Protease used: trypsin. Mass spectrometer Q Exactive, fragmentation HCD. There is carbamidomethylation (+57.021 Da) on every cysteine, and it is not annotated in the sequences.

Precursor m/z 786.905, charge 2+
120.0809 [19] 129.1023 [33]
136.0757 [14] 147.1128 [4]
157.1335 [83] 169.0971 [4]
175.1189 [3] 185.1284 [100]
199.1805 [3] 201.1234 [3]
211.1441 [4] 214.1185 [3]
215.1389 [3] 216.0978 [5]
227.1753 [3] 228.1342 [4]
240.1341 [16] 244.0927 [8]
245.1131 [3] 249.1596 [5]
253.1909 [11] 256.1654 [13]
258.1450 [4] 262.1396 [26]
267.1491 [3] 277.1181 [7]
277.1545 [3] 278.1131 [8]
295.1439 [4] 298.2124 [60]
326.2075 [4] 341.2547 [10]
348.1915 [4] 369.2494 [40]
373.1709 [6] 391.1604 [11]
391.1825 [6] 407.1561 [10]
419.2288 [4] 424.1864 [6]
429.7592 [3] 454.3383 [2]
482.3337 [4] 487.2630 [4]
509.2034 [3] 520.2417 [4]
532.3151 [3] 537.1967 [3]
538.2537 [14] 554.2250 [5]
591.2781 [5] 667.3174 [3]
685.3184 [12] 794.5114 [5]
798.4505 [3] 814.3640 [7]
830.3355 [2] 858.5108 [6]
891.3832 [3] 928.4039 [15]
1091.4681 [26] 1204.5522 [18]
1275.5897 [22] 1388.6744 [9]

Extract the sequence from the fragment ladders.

For the precursor at m/z 786.905 in charge state 2+, the neutral mass is 1571.795 Da.

y-ion ladder, read starting at the C-terminus, from H2O plus a proton (19.018):
y2 262.1396: +243.1218 = possibly D + K, or R + S
y3 391.1825: +129.0429 = E
y4 538.2537: +147.0712 = F
y5 685.3184: +147.0647 = F
y6 814.3640: +129.0456 = E
y7 928.4039: +114.0399 = N
y8 1091.4681: +163.0642 = Y
y9 1204.5522: +113.0841 = L/I
y10 1275.5897: +71.0375 = A
y11 1388.6744: +113.0847 = L/I
What is left from the last y ion to MH+: 184.13 = possibly A + L/I

Take a proton (1.007) as the start and read the b series from the N-terminus:
b2 185.1284: +184.1211 = possibly A + L/I
b3 298.2124: +113.0840 = L/I
b4 369.2494: +71.0370 = A
b5 482.3337: +113.0843 = L/I

These singly charged ions give only part of the sequence: <gap 184.1211>LALYNEFFE<gap 243.1218>. I and L are not distinguished.

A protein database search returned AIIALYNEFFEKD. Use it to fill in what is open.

AI weighs 184.121, for the gap of 184.1211.
KD weighs 243.122, for the gap of 243.1218.
Its calculated mass is 1571.787 Da, and the precursor gives 1571.795.

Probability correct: 0.99
Peaks accounted for: 185.1284 is b(2), 157.1335 is a(2), 298.2124 is b(3), 369.2494 is b(4), 1091.4681 is y(8), 262.1396 is y(2), 1275.5897 is y(10), 120.0809 is immonium F, 1204.5522 is y(9), 240.1341 is int. EK-H2O, 928.4039 is y(7), 136.0757 is immonium Y, 538.2537 is y(4), 685.3184 is y(5), 391.1604 is int. NEF, 407.1561 is int. YNE, 341.2547 is a(4), 1388.6744 is y(11), 244.0927 is int. NE, 278.1131 is int. YN, 277.1181 is int. EF, 814.3640 is y(6), 391.1825 is y(3), 373.1709 is y(3)-H2O, 424.1864 is int. EFF, 554.2250 is int. YNEF, 216.0978 is int. NE-CO, 249.1596 is int. LY-CO, 520.2417 is y(4)-H2O, 482.3337 is b(5), 258.1450 is int. EK, 348.1915 is int. ALY, 295.1439 is int. FF, 227.1753 is int. II, 199.1805 is int. II-CO, 245.1131 is y(2)-NH3, 267.1491 is int. FF-CO, 277.1545 is int. LY, 454.3383 is a(5)